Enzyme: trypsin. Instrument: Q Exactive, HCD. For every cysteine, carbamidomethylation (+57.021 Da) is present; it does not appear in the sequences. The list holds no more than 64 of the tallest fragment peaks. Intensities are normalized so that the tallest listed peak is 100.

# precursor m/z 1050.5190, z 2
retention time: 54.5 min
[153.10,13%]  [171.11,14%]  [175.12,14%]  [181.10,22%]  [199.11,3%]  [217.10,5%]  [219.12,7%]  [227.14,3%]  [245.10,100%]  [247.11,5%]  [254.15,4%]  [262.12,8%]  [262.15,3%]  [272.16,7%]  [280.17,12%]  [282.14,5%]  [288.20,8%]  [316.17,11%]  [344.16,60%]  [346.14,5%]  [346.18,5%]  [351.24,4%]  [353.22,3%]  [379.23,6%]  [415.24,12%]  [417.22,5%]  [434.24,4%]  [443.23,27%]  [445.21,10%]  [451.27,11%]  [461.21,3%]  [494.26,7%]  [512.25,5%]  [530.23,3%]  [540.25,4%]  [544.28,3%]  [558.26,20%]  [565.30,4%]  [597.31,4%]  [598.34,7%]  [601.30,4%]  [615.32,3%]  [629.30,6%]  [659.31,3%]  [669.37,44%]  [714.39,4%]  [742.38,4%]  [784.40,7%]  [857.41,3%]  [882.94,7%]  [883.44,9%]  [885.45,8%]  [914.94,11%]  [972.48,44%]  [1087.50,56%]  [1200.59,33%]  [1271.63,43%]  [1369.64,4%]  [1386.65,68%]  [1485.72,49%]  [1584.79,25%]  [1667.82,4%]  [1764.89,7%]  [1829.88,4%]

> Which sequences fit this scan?
GITPM[+15.9949]VVDAIDSTDAFYLR
Confidence: 99%

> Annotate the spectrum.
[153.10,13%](b2-H2O)  [171.11,14%](b2)  [175.12,14%](y1)  [181.10,22%](internal TP-H2O)  [199.11,3%](internal TP)  [217.10,5%](internal PM[+15.9949]-CO)  [219.12,7%](internal M[+15.9949]V-CO)  [227.14,3%](none)  [245.10,100%](internal PM[+15.9949])  [247.11,5%](internal M[+15.9949]V)  [254.15,4%](b3-H2O)  [262.12,8%](none)  [262.15,3%](none)  [272.16,7%](b3)  [280.17,12%](none)  [282.14,5%](none)  [288.20,8%](y2)  [316.17,11%](none)  [344.16,60%](internal PM[+15.9949]V)  [346.14,5%](internal TPM[+15.9949])  [346.18,5%](internal M[+15.9949]VV)  [351.24,4%](none)  [353.22,3%](none)  [379.23,6%](none)  [415.24,12%](none)  [417.22,5%](none)  [434.24,4%](y3-NH3)  [443.23,27%](internal PM[+15.9949]VV)  [445.21,10%](internal TPM[+15.9949]V)  [451.27,11%](y3)  [461.21,3%](internal M[+15.9949]VVD)  [494.26,7%](none)  [512.25,5%](none)  [530.23,3%](none)  [540.25,4%](none)  [544.28,3%](none)  [558.26,20%](internal PM[+15.9949]VVD)  [565.30,4%](none)  [597.31,4%](b6-H2O)  [598.34,7%](y4)  [601.30,4%](none)  [615.32,3%](b6)  [629.30,6%](internal PM[+15.9949]VVDA)  [659.31,3%](none)  [669.37,44%](y5)  [714.39,4%](b7)  [742.38,4%](none)  [784.40,7%](y6)  [857.41,3%](y15-H2O²⁺)  [882.94,7%](y16-CH4SO²⁺)  [883.44,9%](y16-CH4SO²⁺ iso1)  [885.45,8%](y7)  [914.94,11%](y16²⁺)  [972.48,44%](y8)  [1087.50,56%](y9)  [1200.59,33%](y10)  [1271.63,43%](y11)  [1369.64,4%](y12-NH3)  [1386.65,68%](y12)  [1485.72,49%](y13)  [1584.79,25%](y14)  [1667.82,4%](y15-CH4SO)  [1764.89,7%](y16-CH4SO)  [1829.88,4%](none)

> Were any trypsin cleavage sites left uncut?
Missed sites: 0.

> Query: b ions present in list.
b2, b3, b6 and b7.

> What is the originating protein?
Pyruvate kinase (pykF, B6EM22), residues 414 to 432.